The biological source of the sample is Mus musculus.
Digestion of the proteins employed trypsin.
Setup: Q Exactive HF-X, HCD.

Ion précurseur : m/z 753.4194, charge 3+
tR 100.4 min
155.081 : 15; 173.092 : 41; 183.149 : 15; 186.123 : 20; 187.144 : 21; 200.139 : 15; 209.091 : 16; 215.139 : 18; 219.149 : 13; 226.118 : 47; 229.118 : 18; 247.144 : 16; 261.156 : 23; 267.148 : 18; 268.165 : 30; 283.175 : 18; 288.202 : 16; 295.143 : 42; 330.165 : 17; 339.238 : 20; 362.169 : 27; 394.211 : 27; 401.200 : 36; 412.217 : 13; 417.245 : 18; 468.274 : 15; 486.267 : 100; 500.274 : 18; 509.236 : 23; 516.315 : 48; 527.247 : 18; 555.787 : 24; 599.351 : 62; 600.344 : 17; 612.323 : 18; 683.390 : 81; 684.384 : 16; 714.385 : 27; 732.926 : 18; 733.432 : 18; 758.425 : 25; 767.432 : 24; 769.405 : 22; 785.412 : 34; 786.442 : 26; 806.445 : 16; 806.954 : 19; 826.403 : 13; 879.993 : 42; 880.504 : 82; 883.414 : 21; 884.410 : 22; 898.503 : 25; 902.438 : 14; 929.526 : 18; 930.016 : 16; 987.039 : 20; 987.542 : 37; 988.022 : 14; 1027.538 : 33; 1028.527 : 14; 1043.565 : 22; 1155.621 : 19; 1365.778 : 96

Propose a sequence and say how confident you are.
- ATLDVFFVPLKELADLPQNK - 0.99

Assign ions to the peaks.
y4 (486.267), y12 (1365.778), y8-H2O (880.504), y12++ (683.390), y5 (599.351), internal-PQ (226.118), internal-FF (295.143), y15++ (879.993), b2 (173.092), y17++ isotope (987.542), b4 (401.200), y7 (785.412), y9 (1027.538), b3-H2O (268.165), y6 (714.385), internal-VFF (394.211), internal-DVF (362.169), y8 (898.503), internal-DVFF (509.236), y2 (261.156), y18++ (1043.565), internal-TL-CO (187.144), internal-PLK (339.238), y17++ (987.039), y10 (1155.621), internal-LD (229.118), b5 (500.274), internal-TL (215.139), internal-FF-CO (267.148), y13++ isotope (733.432), y13++ (732.926), y16++ (929.526), internal-TLD (330.165), internal-VF (247.144), y14++ (806.445), b2-H2O (155.081), internal-VF-CO (219.149)

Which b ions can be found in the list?
b2, b4 and b5.

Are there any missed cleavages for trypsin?
Uncut after K11; total 1.

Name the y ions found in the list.
y2, y4, y5, y6, y7, y8, y9, y10, y12, y13, y14, y15, y16, y17 and y18.